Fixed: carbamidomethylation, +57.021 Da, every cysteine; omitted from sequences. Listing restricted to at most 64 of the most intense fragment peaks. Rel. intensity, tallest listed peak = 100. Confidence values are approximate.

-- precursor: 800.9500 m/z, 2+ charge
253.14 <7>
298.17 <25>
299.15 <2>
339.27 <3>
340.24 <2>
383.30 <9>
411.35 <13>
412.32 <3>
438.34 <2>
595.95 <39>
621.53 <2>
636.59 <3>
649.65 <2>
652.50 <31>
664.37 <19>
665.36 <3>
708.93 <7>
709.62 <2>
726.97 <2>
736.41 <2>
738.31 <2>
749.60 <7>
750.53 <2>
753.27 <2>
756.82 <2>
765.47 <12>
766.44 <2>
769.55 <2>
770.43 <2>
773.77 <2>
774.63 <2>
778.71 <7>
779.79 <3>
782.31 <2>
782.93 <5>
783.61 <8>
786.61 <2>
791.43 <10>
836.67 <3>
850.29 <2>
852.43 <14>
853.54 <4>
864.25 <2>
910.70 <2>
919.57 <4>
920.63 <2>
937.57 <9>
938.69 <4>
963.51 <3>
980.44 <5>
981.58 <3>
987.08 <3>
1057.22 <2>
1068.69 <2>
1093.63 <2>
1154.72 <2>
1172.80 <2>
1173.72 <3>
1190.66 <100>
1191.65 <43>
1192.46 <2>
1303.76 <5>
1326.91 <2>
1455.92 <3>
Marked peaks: 298.17: b(3)+, 383.30: a(4)+, 411.35: b(4)+, 412.32: b(4)+ isotope, 438.34: y(3)+, 595.95: y(10)++, 652.50: y(11)++, 664.37: y(5)+, 665.36: y(5)+ isotope, 708.93: y(12)++, 749.60: b(7)+, 750.53: b(7)+ isotope, 765.47: y(6)+, 766.44: y(6)+ isotope, 836.67: b(8)+, 852.43: y(7)+, 853.54: y(7)+ isotope, 919.57: b(9)-H2O+, 937.57: b(9)+, 938.69: b(9)+ isotope, 963.51: y(8)-NH3+, 980.44: y(8)+, 981.58: y(8)+ isotope, 1093.63: y(9)+, 1173.72: y(10)-NH3+, 1190.66: y(10)+, 1191.65: y(10)+ isotope, 1303.76: y(11)+
Peptide: ALLLPLQSTPEYQK
Match probability: 99%
Also possible: nothing close
Mods: none; Calculated mass: 1599.8872 Da; Precursor mass error: -1.1 ppm; Bond coverage: 9 of 13; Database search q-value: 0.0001; Order not shown by the fragments: A1-L2, P10-E11, Y12-K14

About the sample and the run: The material is from Trypanosoma brucei brucei TREU927. Proteins were digested with trypsin. Spectra were acquired on LTQ Orbitrap Elite. MS2 resolution: low (0.5 m/z tolerance).